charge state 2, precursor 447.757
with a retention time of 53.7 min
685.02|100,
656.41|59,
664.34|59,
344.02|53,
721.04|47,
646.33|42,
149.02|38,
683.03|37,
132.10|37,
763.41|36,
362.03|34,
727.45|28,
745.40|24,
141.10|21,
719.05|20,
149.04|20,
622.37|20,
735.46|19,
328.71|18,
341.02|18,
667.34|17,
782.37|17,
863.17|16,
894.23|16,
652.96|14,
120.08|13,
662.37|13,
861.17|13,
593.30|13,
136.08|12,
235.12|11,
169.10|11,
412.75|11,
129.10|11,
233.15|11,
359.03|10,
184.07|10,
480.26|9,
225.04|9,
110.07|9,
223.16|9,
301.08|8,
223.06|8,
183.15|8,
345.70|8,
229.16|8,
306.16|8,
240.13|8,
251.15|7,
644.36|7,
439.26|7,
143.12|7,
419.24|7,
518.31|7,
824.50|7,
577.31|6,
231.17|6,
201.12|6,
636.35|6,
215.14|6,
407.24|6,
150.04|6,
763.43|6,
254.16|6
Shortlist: {"APHIVGSTL": "almost certain"}
Modifications: none
Elemental formula: C40H67N11O12
Calculated mass: 893.4971 Da
Share of listed intensity explained: 17%
Backbone bonds with an ion: 6 of 8
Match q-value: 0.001
Protein's organism: Homo sapiens
Annotation: {"132.10": "y1", "763.41": "b8", "745.40": "b8-H2O", "141.10": "a2", "662.37": "b7", "169.10": "b2", "233.15": "y2", "110.07": "immonium H", "306.16": "b3", "644.36": "b7-H2O", "419.24": "b4", "518.31": "b5", "215.14": "y2-H2O"}

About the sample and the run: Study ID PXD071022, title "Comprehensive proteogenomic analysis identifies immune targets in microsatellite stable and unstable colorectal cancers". Species of origin: Homo sapiens. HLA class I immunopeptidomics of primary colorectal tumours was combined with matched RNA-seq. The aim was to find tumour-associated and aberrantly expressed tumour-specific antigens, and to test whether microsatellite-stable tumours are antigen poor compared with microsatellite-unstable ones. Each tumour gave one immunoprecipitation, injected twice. Experimental condition: material: primary tumor tissue (colon); clinical group: colorectal adenocarcinoma; extract: HLA class I peptides (W6/32 immunoprecipitation). Protease treatment was omitted before the peptides were measured. Spectra from Orbitrap Ascend.